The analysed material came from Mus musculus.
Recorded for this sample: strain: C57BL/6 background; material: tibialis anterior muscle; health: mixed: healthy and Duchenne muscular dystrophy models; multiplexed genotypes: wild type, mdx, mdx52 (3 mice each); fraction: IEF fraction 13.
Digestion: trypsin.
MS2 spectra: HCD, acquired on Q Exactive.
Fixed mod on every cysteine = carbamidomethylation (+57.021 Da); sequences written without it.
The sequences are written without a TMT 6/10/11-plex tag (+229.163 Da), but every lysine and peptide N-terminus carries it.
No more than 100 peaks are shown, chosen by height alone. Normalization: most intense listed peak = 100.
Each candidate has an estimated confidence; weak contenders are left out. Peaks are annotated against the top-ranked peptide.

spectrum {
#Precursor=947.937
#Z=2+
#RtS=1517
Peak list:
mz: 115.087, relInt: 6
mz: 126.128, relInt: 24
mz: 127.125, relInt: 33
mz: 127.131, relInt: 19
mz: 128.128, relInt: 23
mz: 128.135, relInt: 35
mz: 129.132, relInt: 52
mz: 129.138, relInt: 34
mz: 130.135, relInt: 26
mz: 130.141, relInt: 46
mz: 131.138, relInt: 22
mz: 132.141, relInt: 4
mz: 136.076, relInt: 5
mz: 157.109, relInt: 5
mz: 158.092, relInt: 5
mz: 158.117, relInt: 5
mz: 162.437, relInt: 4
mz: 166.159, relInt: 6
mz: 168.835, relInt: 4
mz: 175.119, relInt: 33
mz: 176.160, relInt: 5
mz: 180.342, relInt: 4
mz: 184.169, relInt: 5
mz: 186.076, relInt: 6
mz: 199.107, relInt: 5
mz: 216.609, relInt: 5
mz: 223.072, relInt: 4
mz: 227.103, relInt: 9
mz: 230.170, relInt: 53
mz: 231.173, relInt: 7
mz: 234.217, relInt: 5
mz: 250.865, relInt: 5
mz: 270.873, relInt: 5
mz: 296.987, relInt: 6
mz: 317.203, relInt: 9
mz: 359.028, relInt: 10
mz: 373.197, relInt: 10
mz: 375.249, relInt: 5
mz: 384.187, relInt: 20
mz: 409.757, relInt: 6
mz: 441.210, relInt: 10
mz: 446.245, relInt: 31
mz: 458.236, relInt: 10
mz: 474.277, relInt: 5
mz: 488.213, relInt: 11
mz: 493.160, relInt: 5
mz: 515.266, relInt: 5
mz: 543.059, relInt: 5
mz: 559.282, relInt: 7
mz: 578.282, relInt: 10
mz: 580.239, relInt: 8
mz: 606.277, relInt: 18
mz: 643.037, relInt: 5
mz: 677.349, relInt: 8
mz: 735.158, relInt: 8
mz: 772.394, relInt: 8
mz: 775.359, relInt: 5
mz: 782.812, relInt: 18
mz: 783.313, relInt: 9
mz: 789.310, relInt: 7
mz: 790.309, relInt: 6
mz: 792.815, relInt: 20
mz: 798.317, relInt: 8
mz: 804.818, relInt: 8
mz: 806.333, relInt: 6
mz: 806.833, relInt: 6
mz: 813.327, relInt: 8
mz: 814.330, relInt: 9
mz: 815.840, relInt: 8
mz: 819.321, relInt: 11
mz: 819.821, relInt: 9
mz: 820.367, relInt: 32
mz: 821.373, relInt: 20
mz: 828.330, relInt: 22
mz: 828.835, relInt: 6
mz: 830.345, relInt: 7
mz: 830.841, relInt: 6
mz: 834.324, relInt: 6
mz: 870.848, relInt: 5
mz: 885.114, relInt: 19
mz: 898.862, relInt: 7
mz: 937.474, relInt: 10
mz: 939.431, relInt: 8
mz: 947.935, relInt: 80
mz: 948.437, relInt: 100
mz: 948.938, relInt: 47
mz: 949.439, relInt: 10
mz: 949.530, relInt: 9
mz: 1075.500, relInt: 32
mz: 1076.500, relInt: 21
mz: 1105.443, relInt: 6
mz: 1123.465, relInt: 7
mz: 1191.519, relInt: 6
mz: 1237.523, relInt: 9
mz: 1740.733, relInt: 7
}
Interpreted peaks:
126.128  reporter ion
127.125  reporter ion
127.131  reporter ion
128.128  reporter ion
128.135  reporter ion
129.132  reporter ion
129.138  reporter ion
130.135  reporter ion
130.141  reporter ion
131.138  reporter ion
132.141  reporter ion+i
157.109  y1-H2O
158.092  y1-NH3
175.119  y1
230.170  whole tag
231.173  whole tag+i
317.203  b1
384.187  y3-NH3
441.210  y4-NH3
446.245  b2
458.236  y4
559.282  y5
578.282  a3
606.277  b3
772.394  y7
820.367  b5
821.373  b5+i
939.431  precursor-NH3²⁺
947.935  precursor²⁺
948.437  precursor²⁺+i
948.938  precursor²⁺+2i
949.439  precursor²⁺+3i
1075.500  y10
1076.500  y10+i
1123.465  b8
1237.523  b9
Matches:
1. SECVDSSENVTGPER | 99%
PTMs: only the fixed ones
Share of listed intensity explained: 67%
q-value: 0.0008
Neutral mass: 1893.859 Da